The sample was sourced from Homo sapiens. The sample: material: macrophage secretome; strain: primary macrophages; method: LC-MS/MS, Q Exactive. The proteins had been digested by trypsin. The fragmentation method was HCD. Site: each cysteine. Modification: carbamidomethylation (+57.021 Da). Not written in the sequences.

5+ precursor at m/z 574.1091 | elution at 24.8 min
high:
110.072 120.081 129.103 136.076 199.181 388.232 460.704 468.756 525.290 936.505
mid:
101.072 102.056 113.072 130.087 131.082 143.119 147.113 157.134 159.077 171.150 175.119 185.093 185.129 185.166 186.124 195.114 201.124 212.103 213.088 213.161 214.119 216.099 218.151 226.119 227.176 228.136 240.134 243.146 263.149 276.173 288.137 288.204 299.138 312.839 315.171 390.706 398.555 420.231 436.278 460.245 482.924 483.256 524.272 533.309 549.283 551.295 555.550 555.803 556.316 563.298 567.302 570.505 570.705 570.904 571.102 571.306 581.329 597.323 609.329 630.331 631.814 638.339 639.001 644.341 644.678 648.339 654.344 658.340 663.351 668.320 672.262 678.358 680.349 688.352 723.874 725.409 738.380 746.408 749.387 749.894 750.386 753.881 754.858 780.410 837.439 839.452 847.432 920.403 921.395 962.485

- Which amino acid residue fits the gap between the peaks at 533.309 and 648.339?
  The two peaks differ by 115.030; this matches aspartate (D), residue mass 115.027.

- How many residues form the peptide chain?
  Length: 26 residues.

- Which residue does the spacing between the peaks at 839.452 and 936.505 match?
  That is a gap of 97.053, so it matches proline (P) (residue mass 97.053).

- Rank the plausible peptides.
  #1 GTFKVDGKEYHLAINKEPNSLHGGVR (secure)

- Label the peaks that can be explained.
  175.119: y(1) +R
388.232: y(4) +GGV
525.290: y(5) +H
263.149: y(5) 2+
725.409: y(7) +SL
839.452: y(8) +N
420.231: y(8) 2+
936.505: y(9) +P
468.756: y(9) 2+
312.839: y(9) 3+
597.323: y(11) 2+ +KE
398.555: y(11) 3+
654.344: y(12) 2+ +N
746.408: y(14) 2+ +AI
581.329: y(16) 3+ +HL
159.077: b(2) +GT
533.309: b(5) +FKV
648.339: b(6) +D
962.485: b(9) +GKE
631.814: b(11) 2+ +YH
688.352: b(12) 2+ +L
723.874: b(13) 2+ +A
482.924: b(13) 3+
780.410: b(14) 2+ +I
837.439: b(15) 2+ +N
644.341: b(17) 3+ +KE
460.245: y(9)-NH3 2+
524.272: y(10)-H2O 2+
288.137: b(3)-H2O
630.331: b(6)-H2O
131.082: a(2)
570.505: p-H2O 5+
570.705: p-NH3 5+
157.134: int(LA-CO)
185.129: int(LA)
186.124: int(GK)
201.124: int(SL)
212.103: int(PN)
214.119: int(GGV)
228.136: int(IN)
243.146: int(NK)
276.173: int(FK)
299.138: int(PNS)
549.283: int(PNSLH)
102.056: Imm-E
110.072: Imm-H
120.081: Imm-F
136.076: Imm-Y
483.256: b(13) 3+ isotope
570.904: p-NH3 5+ isotope
571.102: p-NH3 5+ 2nd isotope
571.306: p-NH3 5+ 3rd isotope
644.678: b(17) 3+ isotope

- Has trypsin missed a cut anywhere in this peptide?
  It contains 3, located after K4, K8 and K16.

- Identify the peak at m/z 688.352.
  Ion: b(12) 2+. m/z: 688.352. Corresponds to the first 12 residues (GTFKVDGKEYHL), charge 2+.